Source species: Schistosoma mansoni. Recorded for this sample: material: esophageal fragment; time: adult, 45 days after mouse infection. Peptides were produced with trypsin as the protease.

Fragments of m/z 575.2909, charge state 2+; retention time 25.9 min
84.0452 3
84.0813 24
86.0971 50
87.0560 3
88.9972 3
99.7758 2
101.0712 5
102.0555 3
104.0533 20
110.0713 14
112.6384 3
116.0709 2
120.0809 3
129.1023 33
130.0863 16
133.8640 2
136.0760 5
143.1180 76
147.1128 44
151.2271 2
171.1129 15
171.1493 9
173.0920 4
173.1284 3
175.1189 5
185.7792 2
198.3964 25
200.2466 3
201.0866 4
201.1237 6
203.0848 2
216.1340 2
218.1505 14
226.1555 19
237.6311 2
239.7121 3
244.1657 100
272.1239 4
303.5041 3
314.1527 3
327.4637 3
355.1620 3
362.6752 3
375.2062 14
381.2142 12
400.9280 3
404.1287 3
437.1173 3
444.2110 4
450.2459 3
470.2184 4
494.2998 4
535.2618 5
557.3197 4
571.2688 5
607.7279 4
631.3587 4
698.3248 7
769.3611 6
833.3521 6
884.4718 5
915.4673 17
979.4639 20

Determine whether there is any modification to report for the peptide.
Yes, report oxidation on M6.

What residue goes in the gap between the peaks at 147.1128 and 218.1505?
The two peaks differ by 71.0377; this matches alanine (A), residue mass 71.0371.

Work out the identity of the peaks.
y1 +K = 147.1128, y2 +A = 218.1505, y3 +Y = 381.2142, y4 +L = 494.2998, y5 +H = 631.3587, y9 = 979.4639, b2 +GL = 171.1129, b8 = 769.3611, y1-H2O = 129.1023, y1-NH3 = 130.0863, y2-NH3 = 201.1237, y9-CH4SO = 915.4673, a2 = 143.1180, imm(K-NH3) = 84.0813, imm(L/I) = 86.0971, imm(M) = 104.0533, imm(H) = 110.0713, imm(Y) = 136.0760

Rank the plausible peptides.
1. GLGGSM(ox)HLYAK (prob. 99%)

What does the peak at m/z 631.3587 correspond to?
That's y5 at m/z 631.3587, in other words the last 5 residues (HLYAK), charge 1+.

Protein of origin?
Pyruvate dehydrogenase E1 component subunit alpha (G4VT40), residues 147 to 157; number of other genes with the same peptide: 1.

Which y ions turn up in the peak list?
y1, y2, y3, y4, y5 and y9.

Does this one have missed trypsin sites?
It has none.